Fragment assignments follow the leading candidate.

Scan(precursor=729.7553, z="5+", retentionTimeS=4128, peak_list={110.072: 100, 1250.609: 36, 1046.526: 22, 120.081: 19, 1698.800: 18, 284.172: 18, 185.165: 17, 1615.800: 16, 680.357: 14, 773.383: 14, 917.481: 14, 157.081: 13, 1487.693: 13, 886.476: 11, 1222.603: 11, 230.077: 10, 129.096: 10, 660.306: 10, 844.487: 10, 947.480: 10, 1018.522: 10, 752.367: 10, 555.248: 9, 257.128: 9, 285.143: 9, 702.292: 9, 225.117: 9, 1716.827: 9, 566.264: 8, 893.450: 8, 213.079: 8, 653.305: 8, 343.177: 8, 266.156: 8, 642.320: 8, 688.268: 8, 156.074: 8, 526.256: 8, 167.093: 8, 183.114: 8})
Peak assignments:
mz,ion
110.072,immonium H
120.081,immonium F
185.165,a2
230.077,internal ND
284.172,y2
660.306,y5
773.383,y6
886.476,y7
917.481,b8
1018.522,a9
1046.526,b9
1250.609,b11
1615.800,b14
1698.800,b15-H2O
1716.827,b15
Putative IDs: {"VINDRYGVEFGHVETVHSFTNDQNLIDNFHK": "probable, 90%"}
Chemical formula: C162H238N46O51
Monoisotopic mass: 3643.7444 Da
Error: -1.2 ppm
Share of listed intensity explained: 58%
Bond coverage: 9 of 30
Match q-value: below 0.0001
From protein: Glyceraldehyde-3-phosphate dehydrogenase (Cgl0937, Q8NRV4)
Location: 170-200
Neutral mass: 3643.740 Da
Order not shown by the fragments: V1-V8, F10-G11, H12-E14, V16-N24, D27-F29, H30-K31

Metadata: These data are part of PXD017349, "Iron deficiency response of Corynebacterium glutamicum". Taxonomy: Corynebacterium glutamicum ATCC 13032. Sample details: strain: ATCC 13032; genotype: wild type; material: cells; medium: glucose minimal medium; time: late exponential phase; treatment: regular iron; dose: 36 µM iron. Digestion was done with trypsin. The instrument used was TripleTOF 6600.